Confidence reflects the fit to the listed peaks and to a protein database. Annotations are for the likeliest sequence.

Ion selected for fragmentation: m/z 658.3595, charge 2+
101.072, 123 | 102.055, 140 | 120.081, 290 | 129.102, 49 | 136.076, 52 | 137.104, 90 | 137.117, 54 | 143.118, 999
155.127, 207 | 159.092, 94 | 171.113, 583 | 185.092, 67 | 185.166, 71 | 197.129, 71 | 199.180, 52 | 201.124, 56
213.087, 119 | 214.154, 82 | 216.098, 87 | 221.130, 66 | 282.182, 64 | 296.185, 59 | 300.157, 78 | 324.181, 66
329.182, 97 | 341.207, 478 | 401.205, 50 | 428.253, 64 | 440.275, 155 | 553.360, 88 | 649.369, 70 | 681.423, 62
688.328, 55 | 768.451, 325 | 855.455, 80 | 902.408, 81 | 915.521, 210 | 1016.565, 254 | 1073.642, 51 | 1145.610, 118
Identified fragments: {"y1+": 155.127, "y2+": 341.207, "y3+": 440.275, "y4+": 553.360, "y5+": 681.423, "y6+": 768.451, "y7+": 915.521, "y8+": 1016.565, "y9+": 1145.610, "b2+": 171.113, "b3+": 300.157, "b4+": 401.205, "y1-H2O+": 137.117, "y2-NH3+": 324.181, "a2+": 143.118, "internal-SQ": 216.098, "internal-SQL": 329.182, "internal-SQLV": 428.253, "Imm-Q": 101.072, "Imm-E": 102.055, "Imm-F": 120.081, "Imm-W": 159.092}
Candidates, best first:
  GLETFSQLVWK[Label:13C(6)15N(2)] (firm, 99%)
Precursor mass error: -1.4 ppm; Intensity explained: 79%; Cleavages seen: 9 of 10; Protein's organism: Homo sapiens; Residues the ladder does not order: G1-L2

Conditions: This sample is of Homo sapiens origin. Sample conditions: strain: SNU-1; material: cells; health: stomach cancer; fraction: fraction 7. Protease: trypsin. Data were collected with HCD fragmentation on Q Exactive.